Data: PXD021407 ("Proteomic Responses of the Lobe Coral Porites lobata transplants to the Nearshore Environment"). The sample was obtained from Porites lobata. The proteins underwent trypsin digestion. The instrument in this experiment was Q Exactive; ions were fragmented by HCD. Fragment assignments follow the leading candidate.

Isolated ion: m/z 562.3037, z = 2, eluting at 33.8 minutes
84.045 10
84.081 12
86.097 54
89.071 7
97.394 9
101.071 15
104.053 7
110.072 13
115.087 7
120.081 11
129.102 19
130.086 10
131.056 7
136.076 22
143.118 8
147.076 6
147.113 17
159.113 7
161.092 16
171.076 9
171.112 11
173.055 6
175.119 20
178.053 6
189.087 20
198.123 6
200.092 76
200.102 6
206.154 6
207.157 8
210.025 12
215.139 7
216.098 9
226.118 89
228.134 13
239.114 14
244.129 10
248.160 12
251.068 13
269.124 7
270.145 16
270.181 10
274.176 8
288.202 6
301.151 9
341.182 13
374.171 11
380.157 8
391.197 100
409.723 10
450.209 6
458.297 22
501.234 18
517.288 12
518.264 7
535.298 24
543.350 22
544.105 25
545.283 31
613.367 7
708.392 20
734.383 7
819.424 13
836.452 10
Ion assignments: 86.10 -> immonium L/I, 136.08 -> immonium Y, 458.30 -> y4, 708.39 -> y6, 189.09 -> b2, 129.10 -> y1-H2O, 147.11 -> y1, 161.09 -> a2, 270.15 -> b3-H2O, 101.07 -> immonium Q, 819.42 -> y7-NH3, 84.08 -> immonium K-NH3, 248.16 -> y2, 409.72 -> y7-H2O++, 130.09 -> y1-NH3, 836.45 -> y7, 84.05 -> immonium Q-NH3, 171.08 -> b2-H2O
Proposed peptide: TSVQSYPITK
ID confidence: confident
Formula: C50H82N12O17
Error: +0.7 ppm
Intensity explained: 30%
Cleavages seen: 6 of 9
Protein match: phenylalanine 4-monooxygenase (PLOB_00046084, A0ABN8PN39)
Location: 367-376
Measured neutral mass: 1122.593 Da
Stretches of unproven order: T1-S2, S5-Y6, P7-I8